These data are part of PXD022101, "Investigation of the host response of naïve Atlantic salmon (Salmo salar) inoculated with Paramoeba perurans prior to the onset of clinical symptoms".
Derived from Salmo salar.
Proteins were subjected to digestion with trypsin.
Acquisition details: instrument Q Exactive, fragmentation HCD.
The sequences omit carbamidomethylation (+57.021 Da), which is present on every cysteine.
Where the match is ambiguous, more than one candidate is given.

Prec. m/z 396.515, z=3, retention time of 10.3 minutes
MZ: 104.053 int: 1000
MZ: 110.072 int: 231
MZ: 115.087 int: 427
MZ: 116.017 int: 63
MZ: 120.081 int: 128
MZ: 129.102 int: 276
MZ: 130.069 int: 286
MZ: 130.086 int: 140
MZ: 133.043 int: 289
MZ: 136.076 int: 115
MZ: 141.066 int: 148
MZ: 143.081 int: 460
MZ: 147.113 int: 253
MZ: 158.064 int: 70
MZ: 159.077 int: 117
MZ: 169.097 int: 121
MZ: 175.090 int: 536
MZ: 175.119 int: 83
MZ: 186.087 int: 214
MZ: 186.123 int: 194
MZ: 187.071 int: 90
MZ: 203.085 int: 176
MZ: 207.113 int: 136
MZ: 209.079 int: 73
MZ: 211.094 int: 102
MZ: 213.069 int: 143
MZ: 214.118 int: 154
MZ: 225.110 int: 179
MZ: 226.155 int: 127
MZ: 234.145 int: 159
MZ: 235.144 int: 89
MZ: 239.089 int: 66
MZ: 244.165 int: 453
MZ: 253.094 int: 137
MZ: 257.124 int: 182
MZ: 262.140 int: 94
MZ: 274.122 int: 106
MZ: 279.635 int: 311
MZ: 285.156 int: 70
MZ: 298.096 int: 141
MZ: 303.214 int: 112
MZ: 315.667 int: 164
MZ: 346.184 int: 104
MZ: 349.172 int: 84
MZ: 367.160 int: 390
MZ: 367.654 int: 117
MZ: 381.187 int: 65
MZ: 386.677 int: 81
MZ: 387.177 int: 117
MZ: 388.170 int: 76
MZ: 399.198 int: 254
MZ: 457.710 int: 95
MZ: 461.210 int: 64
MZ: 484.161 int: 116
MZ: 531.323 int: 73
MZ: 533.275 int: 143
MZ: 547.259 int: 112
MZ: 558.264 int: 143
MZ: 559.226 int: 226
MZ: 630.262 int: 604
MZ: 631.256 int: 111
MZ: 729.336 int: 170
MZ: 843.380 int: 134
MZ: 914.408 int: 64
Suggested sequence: MAAANVACHDK, probability 99%
PTMs: only the fixed ones
Chemical formula: C47H78N16O16S2
Intensity explained: 46%
Bonds covered: 9 of 10
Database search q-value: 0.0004
Observed mass: 1186.523 Da
Fragment ions: 147.11 is y1 | 262.14 is y2 | 399.20 is y3 | 559.23 is y4 | 630.26 is y5 | 729.34 is y6 | 843.38 is y7 | 914.41 is y8 | 457.71 is y8^2+ | 203.09 is b2 | 274.12 is b3 | 558.26 is b6 | 129.10 is y1-H2O | 130.09 is y1-NH3 | 381.19 is y3-H2O | 175.09 is a2 | 214.12 is int(AAA) | 257.12 is int(AAN) | 285.16 is int(ANV) | 484.16 is int(ACHD) | 104.05 is immonium M | 110.07 is immonium H | 133.04 is immonium C(cam)